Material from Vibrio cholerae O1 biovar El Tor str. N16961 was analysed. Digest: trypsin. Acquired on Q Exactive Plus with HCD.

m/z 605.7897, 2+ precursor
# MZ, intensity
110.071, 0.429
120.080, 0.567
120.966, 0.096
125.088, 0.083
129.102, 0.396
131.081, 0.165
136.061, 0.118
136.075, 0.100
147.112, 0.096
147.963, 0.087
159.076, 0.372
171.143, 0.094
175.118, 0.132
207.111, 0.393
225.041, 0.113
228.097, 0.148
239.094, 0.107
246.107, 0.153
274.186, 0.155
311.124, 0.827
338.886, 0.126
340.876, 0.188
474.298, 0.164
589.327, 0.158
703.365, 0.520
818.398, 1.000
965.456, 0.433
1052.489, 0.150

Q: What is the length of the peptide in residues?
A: Length: 11 residues.

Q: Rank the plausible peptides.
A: TGSFDNDTVVR, probability 0.99

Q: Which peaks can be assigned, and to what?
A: 175.118 (y1) | 274.186 (y2) | 474.298 (y4) | 589.327 (y5) | 703.365 (y6) | 818.398 (y7) | 965.456 (y8) | 1052.489 (y9) | 159.076 (b2) | 246.107 (b3) | 228.097 (b3-H2O) | 131.081 (a2) | 120.080 (immonium F)

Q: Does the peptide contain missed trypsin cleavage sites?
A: Missed sites: 0.

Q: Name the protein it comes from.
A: Glucans biosynthesis protein G (opgG, Q9KSG8), residues 69 to 79.

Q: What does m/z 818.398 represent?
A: m/z: 818.398 | Ion: y7 | Description: the last 7 residues (DNDTVVR), charge 1+

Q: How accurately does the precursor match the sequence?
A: The calculated value is m/z 605.7886, and the resulting error is +1.9 ppm.